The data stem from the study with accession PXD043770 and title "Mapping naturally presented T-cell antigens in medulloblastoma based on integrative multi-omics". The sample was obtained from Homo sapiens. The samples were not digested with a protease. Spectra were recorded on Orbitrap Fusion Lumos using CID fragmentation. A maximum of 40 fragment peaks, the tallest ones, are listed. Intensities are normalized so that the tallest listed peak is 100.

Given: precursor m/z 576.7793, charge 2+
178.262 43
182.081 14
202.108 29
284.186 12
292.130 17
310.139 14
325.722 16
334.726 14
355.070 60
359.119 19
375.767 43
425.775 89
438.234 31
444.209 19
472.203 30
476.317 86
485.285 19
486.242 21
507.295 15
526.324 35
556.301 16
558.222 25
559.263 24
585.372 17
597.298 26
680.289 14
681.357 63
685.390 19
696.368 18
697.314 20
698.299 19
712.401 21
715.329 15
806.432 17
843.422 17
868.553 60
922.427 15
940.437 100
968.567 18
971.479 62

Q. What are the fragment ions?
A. 182.081 is y(1) | 292.130 is y(2)-H2O | 310.139 is y(2) | 359.119 is b(3) | 438.234 is y(3) | 444.209 is a(4) | 472.203 is b(4) | 486.242 is b(9)^2 | 681.357 is y(6) | 697.314 is b(7)-H2O | 698.299 is b(7)-NH3 | 715.329 is b(7) | 843.422 is b(8) | 971.479 is b(9)

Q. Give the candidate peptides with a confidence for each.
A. DENLGSVKQY
Chance of being right: 99%